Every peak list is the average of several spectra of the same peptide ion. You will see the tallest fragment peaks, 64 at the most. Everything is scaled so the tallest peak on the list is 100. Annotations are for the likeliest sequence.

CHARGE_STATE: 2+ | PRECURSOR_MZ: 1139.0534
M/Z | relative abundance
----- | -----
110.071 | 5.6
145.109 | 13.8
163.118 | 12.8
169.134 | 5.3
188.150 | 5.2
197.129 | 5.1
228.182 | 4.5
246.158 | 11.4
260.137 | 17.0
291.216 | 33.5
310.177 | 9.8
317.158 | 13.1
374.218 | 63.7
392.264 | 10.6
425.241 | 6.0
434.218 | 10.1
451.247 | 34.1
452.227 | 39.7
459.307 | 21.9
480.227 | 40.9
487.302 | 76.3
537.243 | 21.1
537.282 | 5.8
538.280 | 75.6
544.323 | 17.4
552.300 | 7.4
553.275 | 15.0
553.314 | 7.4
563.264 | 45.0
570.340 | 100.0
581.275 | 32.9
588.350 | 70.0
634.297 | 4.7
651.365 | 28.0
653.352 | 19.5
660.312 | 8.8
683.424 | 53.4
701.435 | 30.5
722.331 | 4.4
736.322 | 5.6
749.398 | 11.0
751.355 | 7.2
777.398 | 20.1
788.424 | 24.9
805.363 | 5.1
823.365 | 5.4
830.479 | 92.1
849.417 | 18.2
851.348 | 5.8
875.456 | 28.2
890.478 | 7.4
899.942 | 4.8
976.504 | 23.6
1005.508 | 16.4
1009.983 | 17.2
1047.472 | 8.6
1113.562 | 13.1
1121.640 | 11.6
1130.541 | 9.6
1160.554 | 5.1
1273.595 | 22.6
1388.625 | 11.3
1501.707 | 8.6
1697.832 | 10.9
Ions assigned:
- 291.216: y1 +K[+144.1021]
- 451.247: y2 +C[+57.0215]
- 538.280: y3 +S
- 651.365: y4 +I
- 788.424: y5 +H
- 875.456: y6 +S
- 976.504: y7 +T
- 1113.562: y8 +H
- 1273.595: y9 +C[+57.0215]
- 1388.625: y10 +D
- 1501.707: y11 +L
- 751.355: y11 2+
- 1697.832: y13 +PV
- 849.417: y13 2+
- 899.942: y14 2+ +T
- 1009.983: y16 2+ +GY
- 434.218: y2-NH3
- 563.264: b4-NH3
- 660.312: b5-NH3
- 805.363: b13-NH3 2+
- 1130.541: precursor-NH3 2+
- 425.241: int. PVLD
- 722.331: int. PVLDC[+57.0215]H
- 110.071: imm H
- 145.109: intact tag
Proposed sequence: [+144.1021]-NGYTPVLDC[+57.0215]HTSHISC[+57.0215]K[+144.1021]
Reliability: almost certain
Also possible: none
Explained intensity: 34% | Bonds covered: 14 of 16 | Residues the ladder does not order: G2-Y3, P5-V6

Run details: The origin of the sample is Plasmodium falciparum. Ion dissociation was performed by HCD.